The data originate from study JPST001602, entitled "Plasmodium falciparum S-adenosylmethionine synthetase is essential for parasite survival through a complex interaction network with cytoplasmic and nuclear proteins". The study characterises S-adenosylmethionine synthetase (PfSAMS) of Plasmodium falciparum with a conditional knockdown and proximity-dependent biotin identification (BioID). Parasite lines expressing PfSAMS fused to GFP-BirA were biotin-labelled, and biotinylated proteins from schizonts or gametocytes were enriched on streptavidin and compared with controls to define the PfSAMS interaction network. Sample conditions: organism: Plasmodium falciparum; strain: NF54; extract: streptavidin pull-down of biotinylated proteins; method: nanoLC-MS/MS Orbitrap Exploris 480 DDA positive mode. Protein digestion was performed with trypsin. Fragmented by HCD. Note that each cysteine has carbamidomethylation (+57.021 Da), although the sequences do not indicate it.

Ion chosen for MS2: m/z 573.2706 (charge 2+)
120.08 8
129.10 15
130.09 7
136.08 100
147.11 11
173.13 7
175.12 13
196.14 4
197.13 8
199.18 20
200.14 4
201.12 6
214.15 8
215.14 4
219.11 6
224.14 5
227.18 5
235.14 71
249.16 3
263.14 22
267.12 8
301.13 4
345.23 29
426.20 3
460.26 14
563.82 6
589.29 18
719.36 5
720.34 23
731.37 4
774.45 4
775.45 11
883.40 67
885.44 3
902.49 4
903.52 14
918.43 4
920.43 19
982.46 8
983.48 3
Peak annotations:
ion	m/z
y1 +R	175.12
y3 +GI	345.23
y4 +N(deam)	460.26
y5 +E	589.29
y6 +M	720.34
y7 +Y	883.40
y8 +V	982.46
b2 +YV	263.14
b3 +Y	426.20
a2	235.14
imm Y	136.08
Best match: YVYMEN(deam)GIR
Conf.: 99%
Theoretical neutral mass: 1144.5223 Da; Matched intensity: 64%; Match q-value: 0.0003; Neutral mass: 1144.527 Da